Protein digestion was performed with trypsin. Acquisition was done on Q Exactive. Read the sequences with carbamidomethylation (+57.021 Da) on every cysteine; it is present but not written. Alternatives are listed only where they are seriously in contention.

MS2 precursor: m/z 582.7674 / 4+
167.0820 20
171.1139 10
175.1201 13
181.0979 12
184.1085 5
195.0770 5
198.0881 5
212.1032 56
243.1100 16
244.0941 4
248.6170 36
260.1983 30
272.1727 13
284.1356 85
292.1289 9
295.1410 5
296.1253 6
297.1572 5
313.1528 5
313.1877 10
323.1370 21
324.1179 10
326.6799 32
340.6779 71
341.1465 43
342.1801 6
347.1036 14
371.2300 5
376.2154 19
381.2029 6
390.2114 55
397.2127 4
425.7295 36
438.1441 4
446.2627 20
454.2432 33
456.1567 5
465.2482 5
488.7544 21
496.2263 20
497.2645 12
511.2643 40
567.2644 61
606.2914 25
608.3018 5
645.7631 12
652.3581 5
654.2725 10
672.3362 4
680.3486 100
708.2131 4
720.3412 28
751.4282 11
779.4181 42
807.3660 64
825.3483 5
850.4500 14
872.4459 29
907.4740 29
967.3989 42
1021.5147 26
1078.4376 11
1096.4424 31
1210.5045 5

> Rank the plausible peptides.
1) RSHDALVAGNPNECSNCGELK - 0.99

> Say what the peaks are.
680.3486 -> b6+ | 284.1356 -> b5++ | 340.6779 -> b6++ | 807.3660 -> y7+ | 567.2644 -> b5+ | 212.1032 -> int NP | 390.2114 -> b7++ | 341.1465 -> int PNE | 967.3989 -> y8+ | 779.4181 -> b7+ | 511.2643 -> b10++ | 425.7295 -> b8++ | 248.6170 -> b4++ | 454.2432 -> b9++ | 1096.4424 -> y9+ | 260.1983 -> y2+ | 907.4740 -> b9+ | 720.3412 -> y6+ | 1021.5147 -> b10+ | 606.2914 -> y5+ | 323.1370 -> int PNE-H2O | 496.2263 -> b4+ | 446.2627 -> y4+ | 243.1100 -> int AGN | 347.1036 -> int CGE | 850.4500 -> b8+ | 645.7631 -> y11-NH3++ | 1078.4376 -> y9-H2O+ | 171.1139 -> int VA | 654.2725 -> y11++ | 342.1801 -> int VAGN | 381.2029 -> b3+ | 652.3581 -> a6+ | 295.1410 -> y5-NH3++ | 184.1085 -> int NP-CO | 608.3018 -> b12-NH3++ | 371.2300 -> y3-H2O+ | 244.0941 -> int NE | 672.3362 -> b13-H2O++

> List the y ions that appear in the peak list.
y2, y4, y5, y6, y7, y8, y9 and y11.

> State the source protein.
Large ribosomal subunit protein bL32 (rpmF, A1B362), residues 17 to 37.